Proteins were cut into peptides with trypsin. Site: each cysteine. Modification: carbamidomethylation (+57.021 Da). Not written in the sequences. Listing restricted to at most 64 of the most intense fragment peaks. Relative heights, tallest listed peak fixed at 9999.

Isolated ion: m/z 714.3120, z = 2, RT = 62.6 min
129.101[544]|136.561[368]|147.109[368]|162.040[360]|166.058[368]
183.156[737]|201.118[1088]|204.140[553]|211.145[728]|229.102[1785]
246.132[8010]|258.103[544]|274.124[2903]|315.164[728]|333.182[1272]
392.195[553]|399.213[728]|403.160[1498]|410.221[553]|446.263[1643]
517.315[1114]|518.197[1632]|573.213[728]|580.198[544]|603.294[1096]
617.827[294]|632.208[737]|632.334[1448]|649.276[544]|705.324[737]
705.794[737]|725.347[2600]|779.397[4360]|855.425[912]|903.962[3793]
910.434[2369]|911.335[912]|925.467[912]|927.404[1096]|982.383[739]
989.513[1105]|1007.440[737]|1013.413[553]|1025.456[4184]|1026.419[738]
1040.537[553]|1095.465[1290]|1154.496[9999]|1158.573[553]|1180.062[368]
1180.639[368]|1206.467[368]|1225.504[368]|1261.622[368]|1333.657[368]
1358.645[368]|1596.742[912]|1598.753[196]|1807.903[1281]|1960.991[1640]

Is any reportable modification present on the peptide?
No.

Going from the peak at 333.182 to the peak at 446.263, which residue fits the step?
The gap equals 113.081 and corresponds to leucine or isoleucine (L/I), which has a residue mass of 113.084.

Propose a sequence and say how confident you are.
CLEDMFDALEGK [near certain]

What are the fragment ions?
y10 (1154.496), a2 (246.132), y7 (779.397), y9 (1025.456), b2 (274.124), y8 (910.434), y4 (446.263), b4 (518.197), b3 (403.160), y6 (632.334), b9 (1095.465), y3 (333.182), b7 (911.335), b8 (982.383), p-H2O²⁺ (705.324), p-NH3²⁺ (705.794), y9-H2O (1007.440), y3-H2O (315.164), b10-H2O (1206.467)

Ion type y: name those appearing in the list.
y3, y4, y6, y7, y8, y9 and y10.